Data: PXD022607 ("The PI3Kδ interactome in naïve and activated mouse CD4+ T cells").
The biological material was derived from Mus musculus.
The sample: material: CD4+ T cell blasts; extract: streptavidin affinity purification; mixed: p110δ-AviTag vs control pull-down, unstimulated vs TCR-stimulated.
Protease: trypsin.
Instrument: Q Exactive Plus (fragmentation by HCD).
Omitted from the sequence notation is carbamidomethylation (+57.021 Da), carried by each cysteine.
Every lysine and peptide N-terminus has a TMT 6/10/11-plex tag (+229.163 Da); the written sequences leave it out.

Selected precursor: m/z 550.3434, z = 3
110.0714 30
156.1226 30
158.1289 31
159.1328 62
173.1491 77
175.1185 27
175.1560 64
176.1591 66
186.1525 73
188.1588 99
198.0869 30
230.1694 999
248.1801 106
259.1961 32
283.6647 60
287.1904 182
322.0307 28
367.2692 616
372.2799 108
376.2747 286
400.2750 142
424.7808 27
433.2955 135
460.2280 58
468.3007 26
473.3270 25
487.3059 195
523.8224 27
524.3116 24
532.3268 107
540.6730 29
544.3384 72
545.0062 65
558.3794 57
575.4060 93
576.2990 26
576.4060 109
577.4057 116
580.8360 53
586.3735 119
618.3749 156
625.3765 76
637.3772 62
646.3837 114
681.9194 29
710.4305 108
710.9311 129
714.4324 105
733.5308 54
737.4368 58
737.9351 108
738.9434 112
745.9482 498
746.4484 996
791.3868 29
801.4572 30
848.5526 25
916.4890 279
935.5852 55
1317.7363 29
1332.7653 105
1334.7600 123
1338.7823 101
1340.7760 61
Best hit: GLSVQSDKK
Chance of being right: 99%
Other possibilities: none in contention
Mods: only the fixed ones | Calculated monoisotopic mass: 1648.0128 Da | Error: -2.7 ppm | Intensity explained: 46% | Backbone bonds with an ion: 8 of 8 | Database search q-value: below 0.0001 | Protein: NEDD4-binding protein 2-like 2 (N4bp2, F8VQG7) | Stretches of unproven order: none
Matched peaks: tag ion 230.1694, a1 259.1961, b1 287.1904, y2++ 367.2692, a2 372.2799, y1 376.2747, b2 400.2750, y3++ 424.7808, y4++ 468.3007, b3 487.3059, y5++ 532.3268, p-H2O+++ 544.3384, a4 558.3794, b4 586.3735, y7++ 625.3765, b8++ 637.3772, y8++ 681.9194, b5 714.4324, y2 733.5308, b6 801.4572, y3 848.5526, b7 916.4890, y4 935.5852